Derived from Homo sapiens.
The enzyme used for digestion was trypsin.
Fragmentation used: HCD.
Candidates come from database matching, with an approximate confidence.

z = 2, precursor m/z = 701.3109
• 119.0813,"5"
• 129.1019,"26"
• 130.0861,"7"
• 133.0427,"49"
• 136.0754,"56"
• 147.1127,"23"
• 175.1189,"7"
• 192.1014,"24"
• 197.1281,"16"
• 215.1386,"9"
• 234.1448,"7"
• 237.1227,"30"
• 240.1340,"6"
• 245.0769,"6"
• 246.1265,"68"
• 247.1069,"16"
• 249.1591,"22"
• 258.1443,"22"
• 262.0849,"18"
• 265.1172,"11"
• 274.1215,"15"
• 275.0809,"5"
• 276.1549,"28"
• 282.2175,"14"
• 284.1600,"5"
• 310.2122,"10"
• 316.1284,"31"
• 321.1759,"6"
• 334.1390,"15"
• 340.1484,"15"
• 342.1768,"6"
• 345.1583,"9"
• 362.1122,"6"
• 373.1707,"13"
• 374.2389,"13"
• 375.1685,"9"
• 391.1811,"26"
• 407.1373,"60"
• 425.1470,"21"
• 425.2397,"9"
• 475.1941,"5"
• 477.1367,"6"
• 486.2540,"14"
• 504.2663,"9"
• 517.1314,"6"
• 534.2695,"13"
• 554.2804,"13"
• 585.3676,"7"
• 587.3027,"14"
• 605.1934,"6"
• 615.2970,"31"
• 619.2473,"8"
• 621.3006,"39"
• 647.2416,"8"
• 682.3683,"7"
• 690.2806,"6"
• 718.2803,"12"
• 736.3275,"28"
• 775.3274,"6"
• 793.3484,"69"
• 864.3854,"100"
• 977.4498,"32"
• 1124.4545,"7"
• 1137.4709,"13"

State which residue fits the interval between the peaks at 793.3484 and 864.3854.
The gap equals 71.0370 and corresponds to alanine (A), which has a residue mass of 71.0371.

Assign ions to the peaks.
147.11 y1 | 374.24 y3 | 534.27 y4 | 621.30 y5 | 736.33 y6 | 793.35 y7 | 864.39 y8 | 265.12 b2 | 425.15 b3 | 129.10 y1-H2O | 130.09 y1-NH3 | 247.11 b2-H2O | 407.14 b3-H2O | 237.12 a2 | 246.13 internal C[+57.0215]I-CO | 262.08 internal TC[+57.0215] | 274.12 internal C[+57.0215]I | 275.08 internal C[+57.0215]N | 345.16 internal C[+57.0215]IA | 362.11 internal SC[+57.0215]N | 375.17 internal TC[+57.0215]I | 475.19 internal SC[+57.0215]NI | 477.14 internal N[+0.9840]SC[+57.0215]N | 133.04 imm(C(cam)) | 136.08 imm(Y)

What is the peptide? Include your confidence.
YTC[+57.0215]IAGN[+0.9840]SC[+57.0215]NIK [99%]

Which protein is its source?
Inactive tyrosine-protein kinase 7 (PTK7, Q13308), residues 662 to 673.